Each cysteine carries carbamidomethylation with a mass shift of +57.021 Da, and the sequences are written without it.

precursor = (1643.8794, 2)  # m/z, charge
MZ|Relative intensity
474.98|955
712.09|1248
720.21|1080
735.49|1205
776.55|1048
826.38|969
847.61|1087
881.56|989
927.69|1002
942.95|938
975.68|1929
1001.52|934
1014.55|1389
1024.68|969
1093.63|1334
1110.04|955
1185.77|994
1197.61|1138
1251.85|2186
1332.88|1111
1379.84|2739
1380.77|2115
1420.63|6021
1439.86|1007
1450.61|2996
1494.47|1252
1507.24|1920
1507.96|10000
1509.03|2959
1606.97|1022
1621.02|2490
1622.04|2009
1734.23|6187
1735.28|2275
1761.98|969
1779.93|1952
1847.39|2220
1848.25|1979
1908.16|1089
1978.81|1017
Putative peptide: GNQFPEGVNALSPQ(+0.98)IIIGAQYIQAAGVAFALK
Estimated confidence: 45%
Other candidates: GNQFPEGVN(+0.98)ALSPQIIIGAQYIQAAGVAFALK 30%
Too few site-determining ions to place the modification firmly.
Fragment matches under the best match: 776.55: y8; 847.61: y9 +A; 975.68: y10 +Q; 1251.85: y12 +YI; 1379.84: y13 +Q; 1507.96: y15 +GA; 1621.02: y16 +I; 1734.23: y17 +I; 1420.63: y28++; 1494.47: y29++ +F; 1014.55: b10; 1779.93: b17; 1908.16: b19 +GA; 1197.61: b12-NH3; 1761.98: b17-H2O; 1380.77: y13 M+1; 1509.03: y15 M+1; 1622.04: y16 M+1; 1735.28: y17 M+1

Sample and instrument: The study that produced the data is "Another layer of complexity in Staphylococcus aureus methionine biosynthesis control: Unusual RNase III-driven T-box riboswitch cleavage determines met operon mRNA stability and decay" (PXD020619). This sample is of Staphylococcus aureus subsp. aureus str. Newman origin. Cleavage enzyme: trypsin. Fragmented using CID. Fragments were measured at unit resolution, so match them within 0.5 m/z.